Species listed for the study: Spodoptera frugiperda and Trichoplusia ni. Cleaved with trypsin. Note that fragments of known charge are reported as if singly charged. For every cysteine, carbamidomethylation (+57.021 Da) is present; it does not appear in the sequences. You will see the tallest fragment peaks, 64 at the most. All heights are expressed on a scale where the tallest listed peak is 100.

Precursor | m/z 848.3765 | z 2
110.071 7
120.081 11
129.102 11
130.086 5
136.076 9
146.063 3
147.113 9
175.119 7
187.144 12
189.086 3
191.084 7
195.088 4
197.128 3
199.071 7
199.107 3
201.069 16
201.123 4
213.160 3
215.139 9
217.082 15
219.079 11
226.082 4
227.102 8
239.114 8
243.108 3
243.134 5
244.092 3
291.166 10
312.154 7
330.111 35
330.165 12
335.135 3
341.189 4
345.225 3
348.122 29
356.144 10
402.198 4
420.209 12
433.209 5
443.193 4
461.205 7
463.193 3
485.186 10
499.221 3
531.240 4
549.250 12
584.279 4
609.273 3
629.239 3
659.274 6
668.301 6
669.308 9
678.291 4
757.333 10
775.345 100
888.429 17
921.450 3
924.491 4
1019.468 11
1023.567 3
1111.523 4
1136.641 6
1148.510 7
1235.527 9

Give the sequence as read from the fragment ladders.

Precursor m/z 848.3765, charge 2+, neutral mass 1694.738 Da.

Beginning at water plus a proton (19.018), read the y ions from the C-terminus:
y1 147.113: +128.095 = K
y3 291.166: +144.053 = perhaps G + S (order unknown)
y4 420.209: +129.043 = E
y5 549.250: +129.041 = E
y6 678.291: +129.041 = E
y7 775.345: +97.054 = P
y8 888.429: +113.084 = L/I
y9 1019.468: +131.039 = M
y10 1148.510: +129.042 = E
From the last y ion to the intact peptide (MH+): 547.24 = unidentified residues

Here is the b series, read from the N-terminus and starting from a proton (1.007):
b2 219.079: +218.072 = perhaps A + M(+15.99), or M + S (order unknown)
b3 348.122: +129.043 = E
b4 461.205: +113.083 = L/I

The complement of y 1148.510 lies 87.04 from b 461.205: S

So far the sequence reads [218.072]ELSEMLPEEE[144.053]K, with masses in place of the unread parts. L is written for L/I.

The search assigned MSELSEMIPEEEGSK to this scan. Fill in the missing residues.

Gap 218.072 -> MS (218.073)
Gap 144.053 -> GS (144.053)
Calculated mass 1694.738 Da; observed 1694.738 Da.

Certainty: high, 99%
Identified fragments: y7 (775.345), b3-H2O (330.111), b3 (348.122), y8 (888.429), b2-H2O (201.069), internal-SE (217.082), internal-SEL (330.165), y5 (549.250), y4 (420.209), b2 (219.079), y9 (1019.468), y1-H2O (129.102), y7-H2O (757.333), internal-PEEE (485.186), internal-PEE (356.144), y3 (291.166), y1 (147.113), internal-EL-CO (215.139), internal-PE (227.102), internal-SEL-H2O (312.154), internal-SE-H2O (199.071), b4 (461.205), a2 (191.084), y10 (1148.510), b6-H2O (659.274), y1-NH3 (130.086), a4 (433.209), internal-EL (243.134), y6 (678.291), internal-LS (201.123), y5-H2O (531.240), b4-H2O (443.193), y4-H2O (402.198), internal-PEEEGS (629.239), internal-PE-CO (199.107), internal-SE-CO (189.086), y11-H2O^2 (609.273)